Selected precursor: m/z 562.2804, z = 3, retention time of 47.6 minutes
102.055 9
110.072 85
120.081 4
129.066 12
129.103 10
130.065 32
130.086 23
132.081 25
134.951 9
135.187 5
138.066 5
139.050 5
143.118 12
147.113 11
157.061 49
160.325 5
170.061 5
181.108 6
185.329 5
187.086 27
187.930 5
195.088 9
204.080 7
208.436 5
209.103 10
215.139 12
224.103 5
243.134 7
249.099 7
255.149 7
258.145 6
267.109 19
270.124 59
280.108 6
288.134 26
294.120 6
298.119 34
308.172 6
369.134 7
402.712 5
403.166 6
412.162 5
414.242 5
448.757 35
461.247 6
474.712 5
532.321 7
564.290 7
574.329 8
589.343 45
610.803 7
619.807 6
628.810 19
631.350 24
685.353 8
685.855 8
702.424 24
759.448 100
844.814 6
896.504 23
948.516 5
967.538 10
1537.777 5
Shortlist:
1. EWIEC[+57.0215]AHGIGGTRAK (prob. 0.99)
Mods: carbamidomethylation on C5
Calculated monoisotopic mass: 1683.8151 Da
Cleavages seen: 10 of 14
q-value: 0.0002
Ions assigned: {"759.448": "y8", "110.072": "Imm-H", "589.343": "y6", "448.757": "y9++", "298.119": "b2-H2O", "288.134": "a2", "702.424": "y7", "130.086": "y1-NH3", "896.504": "y9", "628.810": "y12++", "215.139": "int(IE-CO)", "147.113": "y1", "967.538": "y10", "209.103": "int(AH)", "129.103": "y1-H2O", "195.088": "int(HG)", "102.055": "a1", "685.855": "y13++ isotope", "685.353": "y13++", "564.290": "y11++", "369.134": "int(C[+57.0215]AH)", "532.321": "y5", "243.134": "int(IE)", "619.807": "y12-H2O++", "181.108": "int(AH-CO)", "308.172": "int(HGI)", "403.166": "int(IEC[+57.0215])", "1537.777": "y14-H2O"}

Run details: Organism: Mus musculus. The digestion used trypsin. The experiment used HCD for fragmentation.